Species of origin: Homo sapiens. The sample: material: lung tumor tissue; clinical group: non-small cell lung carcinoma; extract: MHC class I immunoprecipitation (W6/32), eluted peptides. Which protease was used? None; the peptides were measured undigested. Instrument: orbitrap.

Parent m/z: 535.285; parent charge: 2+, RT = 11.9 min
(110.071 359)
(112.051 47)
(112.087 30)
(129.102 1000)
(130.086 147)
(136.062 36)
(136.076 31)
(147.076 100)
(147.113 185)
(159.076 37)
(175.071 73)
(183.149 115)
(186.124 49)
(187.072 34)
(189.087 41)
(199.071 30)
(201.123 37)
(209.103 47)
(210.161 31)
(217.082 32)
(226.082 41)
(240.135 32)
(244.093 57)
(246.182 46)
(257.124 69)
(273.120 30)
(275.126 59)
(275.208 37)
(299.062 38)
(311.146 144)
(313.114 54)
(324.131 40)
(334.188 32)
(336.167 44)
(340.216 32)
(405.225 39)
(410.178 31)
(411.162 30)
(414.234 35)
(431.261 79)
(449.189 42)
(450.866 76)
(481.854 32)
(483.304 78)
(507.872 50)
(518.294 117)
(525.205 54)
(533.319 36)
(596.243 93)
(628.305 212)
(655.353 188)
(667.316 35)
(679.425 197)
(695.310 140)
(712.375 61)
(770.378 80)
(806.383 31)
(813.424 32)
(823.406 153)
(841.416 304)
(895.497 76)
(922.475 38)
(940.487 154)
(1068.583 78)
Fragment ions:
- 129.10: y1-H2O
- 110.07: Imm-H
- 679.43: y6
- 147.11: y1
- 130.09: y1-NH3
- 147.08: a2
- 483.30: y4
- 895.50: y8
- 175.07: b2
- 244.09: b3-H2O
- 405.23: int(PVHA)
- 275.21: y2
- 533.32: int(PVHAK)
- 340.22: y6^2+
- 334.19: int(PVH)
Suggested sequence: SSSEPVHAKK (confidence 0.99)
Chemical formula: C45H76N14O16; Calculated monoisotopic mass: 1068.5564 Da; Cleavages seen: 5 of 9; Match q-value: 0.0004; Taxon: Homo sapiens; Measured neutral mass: 1068.555 Da
Likely co-fragmented peptide: KVADHSGQVK (2+, m/z 534.79): y2 246.18, b4 414.23, y4 431.26, y5 518.29, y6 655.35, y7 770.38, b8 823.41, y8 841.42, b9 922.48, y9 940.49